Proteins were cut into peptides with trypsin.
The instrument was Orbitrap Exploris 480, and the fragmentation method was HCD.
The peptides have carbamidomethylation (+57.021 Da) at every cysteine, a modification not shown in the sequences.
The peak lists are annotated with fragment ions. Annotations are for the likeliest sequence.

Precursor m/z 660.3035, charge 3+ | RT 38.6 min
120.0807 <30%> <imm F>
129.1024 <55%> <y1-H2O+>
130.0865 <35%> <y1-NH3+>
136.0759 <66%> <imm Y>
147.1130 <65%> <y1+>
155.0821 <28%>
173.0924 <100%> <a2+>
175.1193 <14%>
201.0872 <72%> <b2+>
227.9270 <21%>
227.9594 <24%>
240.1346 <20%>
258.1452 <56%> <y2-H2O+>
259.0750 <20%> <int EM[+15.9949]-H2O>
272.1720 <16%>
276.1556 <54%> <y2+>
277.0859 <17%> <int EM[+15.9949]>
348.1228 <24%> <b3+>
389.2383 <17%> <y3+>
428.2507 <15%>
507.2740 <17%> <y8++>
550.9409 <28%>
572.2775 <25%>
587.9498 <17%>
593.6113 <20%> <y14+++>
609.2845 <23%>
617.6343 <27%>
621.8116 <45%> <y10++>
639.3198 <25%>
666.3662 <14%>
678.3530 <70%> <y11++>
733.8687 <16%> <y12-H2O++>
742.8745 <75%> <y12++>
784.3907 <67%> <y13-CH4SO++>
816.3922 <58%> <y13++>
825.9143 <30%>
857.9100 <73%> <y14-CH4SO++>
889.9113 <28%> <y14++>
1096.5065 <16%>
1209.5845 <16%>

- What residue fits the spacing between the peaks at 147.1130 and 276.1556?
  Taking the difference yields 129.0426, in agreement with glutamate (E), residue mass 129.0426.

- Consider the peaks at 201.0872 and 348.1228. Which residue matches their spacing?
  The spacing comes out at 147.0356. That corresponds to methionine (M) with oxidation, residue mass 147.0354.

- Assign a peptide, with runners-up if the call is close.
  AEM[+15.9949]M[+15.9949]ELNDRFASYIEK (confident)